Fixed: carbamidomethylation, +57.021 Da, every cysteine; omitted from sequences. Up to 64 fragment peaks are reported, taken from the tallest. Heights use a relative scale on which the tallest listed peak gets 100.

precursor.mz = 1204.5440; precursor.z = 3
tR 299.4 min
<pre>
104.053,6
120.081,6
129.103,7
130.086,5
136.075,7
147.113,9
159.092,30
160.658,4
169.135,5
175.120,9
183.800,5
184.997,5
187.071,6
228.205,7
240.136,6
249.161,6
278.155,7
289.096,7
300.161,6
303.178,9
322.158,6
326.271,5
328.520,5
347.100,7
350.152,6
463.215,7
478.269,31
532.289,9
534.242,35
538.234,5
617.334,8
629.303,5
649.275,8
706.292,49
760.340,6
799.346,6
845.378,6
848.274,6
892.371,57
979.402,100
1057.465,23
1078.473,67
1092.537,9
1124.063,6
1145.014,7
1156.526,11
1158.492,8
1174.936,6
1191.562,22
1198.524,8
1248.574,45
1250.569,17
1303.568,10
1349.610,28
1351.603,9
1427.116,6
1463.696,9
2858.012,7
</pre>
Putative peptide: DACQGDSGGPLSCPVEGLWYLTGIVSWGDACGAR
Est. probability: 90%
Calculated monoisotopic mass: 3610.5915 Da
Error: +5.2 ppm
Explained intensity: 62%
Bonds covered: 15 of 33
Organism: Homo sapiens
Neutral mass: 3610.610 Da
Residues whose order the peaks leave open: D1-A2, Q4-G9, P10-L21, G32-A33
Peak labels: {"Y immonium": 136.075, "W immonium": 159.092, "y_1": 175.120, "b_2": 187.071, "int. CQ": 289.096, "y_3": 303.178, "b_3": 347.100, "int. WY": 350.152, "y_4": 463.215, "y_5": 534.242, "y_6": 649.275, "y_7": 706.292, "b_9": 848.274, "y_8": 892.371, "y_9": 979.402, "y_10": 1078.473, "y_11": 1191.562, "prec-H2O^3+": 1198.524, "y_12": 1248.574, "y_13": 1349.610}

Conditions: The sample is from Homo sapiens. Experimental condition: material: ejaculated spermatozoa. Enzyme used for proteolysis: trypsin. Ion dissociation was performed by HCD.